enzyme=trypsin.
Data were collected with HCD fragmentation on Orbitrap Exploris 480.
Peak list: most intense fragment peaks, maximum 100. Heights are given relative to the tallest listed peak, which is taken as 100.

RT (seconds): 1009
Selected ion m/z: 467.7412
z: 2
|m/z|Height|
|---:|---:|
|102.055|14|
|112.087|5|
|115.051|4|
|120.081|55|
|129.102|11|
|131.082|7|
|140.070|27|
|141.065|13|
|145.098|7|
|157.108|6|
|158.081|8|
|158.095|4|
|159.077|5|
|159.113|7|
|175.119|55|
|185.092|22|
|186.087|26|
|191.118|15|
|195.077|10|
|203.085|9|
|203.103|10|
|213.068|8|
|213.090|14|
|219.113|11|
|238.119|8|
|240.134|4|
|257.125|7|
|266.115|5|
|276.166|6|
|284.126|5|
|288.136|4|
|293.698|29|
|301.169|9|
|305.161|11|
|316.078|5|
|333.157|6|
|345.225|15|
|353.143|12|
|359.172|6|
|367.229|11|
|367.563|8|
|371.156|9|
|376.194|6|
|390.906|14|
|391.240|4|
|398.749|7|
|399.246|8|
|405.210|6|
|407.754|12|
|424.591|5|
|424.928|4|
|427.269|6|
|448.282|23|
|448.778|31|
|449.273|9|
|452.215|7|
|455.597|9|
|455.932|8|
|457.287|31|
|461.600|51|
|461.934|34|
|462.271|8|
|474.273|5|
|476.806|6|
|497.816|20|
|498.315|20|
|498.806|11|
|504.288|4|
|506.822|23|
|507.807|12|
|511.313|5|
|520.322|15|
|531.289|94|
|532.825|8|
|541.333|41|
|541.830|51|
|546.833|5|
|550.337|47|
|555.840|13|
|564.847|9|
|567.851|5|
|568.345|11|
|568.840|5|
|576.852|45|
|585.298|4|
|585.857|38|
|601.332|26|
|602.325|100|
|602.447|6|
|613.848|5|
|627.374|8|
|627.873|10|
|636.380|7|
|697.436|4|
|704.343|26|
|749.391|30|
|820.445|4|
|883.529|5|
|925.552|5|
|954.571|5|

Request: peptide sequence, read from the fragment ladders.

The precursor appears at m/z 467.7412 with charge 2+; its neutral mass is 933.468 Da.

From a start of water plus a proton (19.018), the y ions read from the C-terminal end:
y1 175.119: +156.101 = R
y3 345.225: +170.106 = a gap, perhaps A + V, or G + L/I
y4 474.273: +129.048 = E
y5 531.289: +57.016 = G
y6 602.325: +71.036 = A
y7 749.391: +147.066 = F
y8 820.445: +71.054 = A
Spacing between the final y ion and MH+: 114.03 = a mass that would fit N, or G + G

b series (read from the N-terminus; start 1.007, a proton):
b 115.051: +114.044 = a mass that would fit N, or G + G
b 186.087: +71.036 = A
b 333.157: +147.070 = F

Combined: [114.044 Da]AFAGE[170.106 Da]R. These steps give only the mass of each gap.

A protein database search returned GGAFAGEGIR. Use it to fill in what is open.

GG weighs 114.043, for the gap of 114.044.
GI weighs 170.106, for the gap of 170.106.
Its calculated mass is 933.467 Da, and the precursor gives 933.468.

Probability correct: 0.99
Fragment assignments:
imm(E) 102.055
imm(R-NH3) 112.087
b(2) 115.051
imm(F) 120.081
y(1)-H2O 157.108
a(3) 158.095
y(1) 175.119
b(3) 186.087
a(4) 305.161
b(4) 333.157
y(3) 345.225
y(4) 474.273
y(5) 531.289
y(6)-NH3 585.298
y(6) 602.325
y(7) 749.391
y(8) 820.445